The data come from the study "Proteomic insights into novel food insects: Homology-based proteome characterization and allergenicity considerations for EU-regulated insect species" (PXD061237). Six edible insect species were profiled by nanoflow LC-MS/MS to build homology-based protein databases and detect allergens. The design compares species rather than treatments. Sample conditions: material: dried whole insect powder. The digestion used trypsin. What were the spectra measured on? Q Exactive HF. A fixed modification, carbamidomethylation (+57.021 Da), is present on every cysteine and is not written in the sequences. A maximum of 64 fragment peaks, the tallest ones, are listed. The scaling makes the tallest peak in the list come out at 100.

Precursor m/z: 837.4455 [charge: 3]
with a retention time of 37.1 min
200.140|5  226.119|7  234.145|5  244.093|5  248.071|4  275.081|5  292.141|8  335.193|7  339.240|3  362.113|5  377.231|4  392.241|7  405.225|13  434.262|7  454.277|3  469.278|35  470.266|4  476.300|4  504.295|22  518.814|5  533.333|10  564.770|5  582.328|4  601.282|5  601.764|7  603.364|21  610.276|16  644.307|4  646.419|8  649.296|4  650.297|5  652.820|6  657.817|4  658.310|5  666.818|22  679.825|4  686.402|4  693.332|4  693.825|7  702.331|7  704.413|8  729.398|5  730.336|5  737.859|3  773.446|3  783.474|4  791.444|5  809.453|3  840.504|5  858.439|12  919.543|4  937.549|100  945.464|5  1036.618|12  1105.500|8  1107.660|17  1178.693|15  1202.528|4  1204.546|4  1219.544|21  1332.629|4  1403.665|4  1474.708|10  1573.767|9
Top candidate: KPLDQFESCNLAAVPGHLVVTSK
Reliability: near certain, 99%
Alternative assignments: none
Modified residues: only the fixed ones
Calculated monoisotopic mass: 2509.2999 Da
Matched intensity: 84%
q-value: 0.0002
Observed mass: 2509.315 Da
Order not fixed by the main ion series: K1-L3, D4-Q5, S22-K23
Interpreted peaks: 234.145 y2 | 244.093 internal-DQ | 248.071 internal-SC | 275.081 internal-CN | 292.141 internal-PGH | 335.193 y3 | 339.240 b3 | 362.113 internal-SCN | 392.241 y7++ | 405.225 internal-PGHL | 434.262 y4 | 469.278 y9++ | 504.295 internal-PGHLV | 518.814 y10++ | 533.333 y5 | 582.328 b5 | 601.764 b10-NH3++ | 603.364 internal-PGHLVV | 610.276 b10++ | 646.419 y6 | 657.817 b11-H2O++ | 658.310 b11-NH3++ | 666.818 b11++ | 693.332 b12-H2O++ | 693.825 b12-NH3++ | 702.331 b12++ | 729.398 b6 | 737.859 b13++ | 783.474 y7 | 840.504 y8 | 858.439 b7 | 919.543 y9-H2O | 937.549 y9 | 945.464 b8 | 1036.618 y10 | 1105.500 b9 | 1107.660 y11 | 1178.693 y12 | 1202.528 b10-NH3 | 1219.544 b10 | 1332.629 b11 | 1403.665 b12 | 1474.708 b13 | 1573.767 b14